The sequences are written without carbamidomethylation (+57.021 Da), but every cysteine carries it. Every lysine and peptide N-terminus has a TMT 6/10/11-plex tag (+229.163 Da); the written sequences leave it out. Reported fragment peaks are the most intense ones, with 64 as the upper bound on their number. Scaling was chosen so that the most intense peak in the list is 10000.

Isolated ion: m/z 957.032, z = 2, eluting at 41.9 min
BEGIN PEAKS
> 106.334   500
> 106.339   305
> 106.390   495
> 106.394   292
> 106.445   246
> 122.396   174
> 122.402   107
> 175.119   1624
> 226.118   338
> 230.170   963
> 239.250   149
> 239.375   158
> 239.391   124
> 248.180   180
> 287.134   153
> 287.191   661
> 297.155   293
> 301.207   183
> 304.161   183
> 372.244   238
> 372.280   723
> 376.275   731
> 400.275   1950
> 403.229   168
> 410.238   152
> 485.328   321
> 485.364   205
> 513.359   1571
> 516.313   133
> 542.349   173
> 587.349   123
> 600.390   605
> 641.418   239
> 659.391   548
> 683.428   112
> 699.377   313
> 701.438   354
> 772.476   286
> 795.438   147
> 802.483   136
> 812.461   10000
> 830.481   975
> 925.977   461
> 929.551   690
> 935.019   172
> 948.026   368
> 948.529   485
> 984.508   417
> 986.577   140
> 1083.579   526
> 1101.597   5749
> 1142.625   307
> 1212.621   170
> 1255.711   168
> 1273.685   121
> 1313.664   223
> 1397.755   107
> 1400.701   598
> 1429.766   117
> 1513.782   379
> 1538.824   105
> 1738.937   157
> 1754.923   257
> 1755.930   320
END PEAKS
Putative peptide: GIISTEVGDPQALVER
Match confidence: confident, 99%
Modifications: only the fixed ones; Chemical formula: C80[13C]4H142N21[15N]O28; Calculated monoisotopic mass: 1912.0468 Da; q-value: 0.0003; From protein: Carbamoyl phosphate synthase small chain (carA, A0ABX6NJC2); Location: 128-143; Observed mass: 1912.049 Da; Order taken from the database: P10-Q11
Fragment assignments: 812.461 y7; 1101.597 b9; 400.275 b2; 175.119 y1; 513.359 b3; 830.481 b6; 230.170 intact tag; 372.280 a2; 929.551 b7; 287.191 b1; 600.390 b4; 1400.701 y13; 1083.579 y10; 948.529 parent-H2O++ M+1; 984.508 y9; 1513.782 y14; 948.026 parent-H2O++; 701.438 b5; 226.118 internal PQ; 297.155 internal PQA; 1313.664 y12; 485.364 a3; 304.161 y2; 1212.621 y11; 403.229 y3; 1738.937 b15; 287.134 y2-NH3; 410.238 internal PQAL; 795.438 y7-NH3; 986.577 b8; 802.483 a6; 516.313 y4; 587.349 y5; 683.428 b5-H2O; 1397.755 b12

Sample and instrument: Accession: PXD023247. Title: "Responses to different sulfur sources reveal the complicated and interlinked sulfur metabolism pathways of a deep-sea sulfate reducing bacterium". Sample source (organism): Oceanidesulfovibrio marinus. Recorded for this sample: run type: fraction series; strain: CS1; material: cells. Proteolytic enzyme: trypsin. Instrument: Q Exactive Plus (fragmentation by HCD).